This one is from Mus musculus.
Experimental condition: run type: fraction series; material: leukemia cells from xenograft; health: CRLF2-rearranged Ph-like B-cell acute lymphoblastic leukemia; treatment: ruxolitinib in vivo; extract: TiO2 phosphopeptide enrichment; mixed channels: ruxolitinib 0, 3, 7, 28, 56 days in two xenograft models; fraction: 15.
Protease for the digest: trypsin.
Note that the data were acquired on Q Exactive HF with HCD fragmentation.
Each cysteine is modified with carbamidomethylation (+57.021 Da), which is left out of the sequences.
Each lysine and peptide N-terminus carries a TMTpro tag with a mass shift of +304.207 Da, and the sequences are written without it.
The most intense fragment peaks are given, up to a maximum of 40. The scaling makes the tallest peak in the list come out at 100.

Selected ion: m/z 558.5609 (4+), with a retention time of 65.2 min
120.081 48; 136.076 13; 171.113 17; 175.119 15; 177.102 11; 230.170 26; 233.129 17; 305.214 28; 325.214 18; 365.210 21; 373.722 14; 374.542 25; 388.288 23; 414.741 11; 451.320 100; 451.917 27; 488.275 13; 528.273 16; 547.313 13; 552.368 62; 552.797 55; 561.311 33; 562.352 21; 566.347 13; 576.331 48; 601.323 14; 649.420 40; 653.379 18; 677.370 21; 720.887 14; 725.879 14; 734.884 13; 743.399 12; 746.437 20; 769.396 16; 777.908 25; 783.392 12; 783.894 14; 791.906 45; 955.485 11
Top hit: RGGNRFEPYSNPTK (90%)
Modifications: only the fixed ones
Chemical formula: C86[13C]14H157N25[15N]4O28
Calculated mass: 2230.2104 Da
Intensity explained: 62%
Bond coverage: 5 of 13
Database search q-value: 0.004
Source protein: Heterogeneous nuclear ribonucleoprotein M (Hnrnpm, Q9D0E1)
Measured neutral mass: 2230.214 Da
Order not fixed by the main ion series: R1-E7, P8-S10
Ions assigned:
451.320  y1
552.368  y2
649.420  y3
325.214  y3++
561.311  b7++
374.542  b7+++
734.884  b10++
791.906  b11++
528.273  b11+++
746.437  y4-NH3
373.722  y4-NH3++
414.741  b5-NH3++
488.275  b6-NH3++
552.797  b7-NH3++
601.323  b8-NH3++
725.879  b10-H2O++
783.392  b11-NH3++
120.081  Imm-F
136.076  Imm-Y
305.214  tag ion
783.894  b11-NH3++ 13C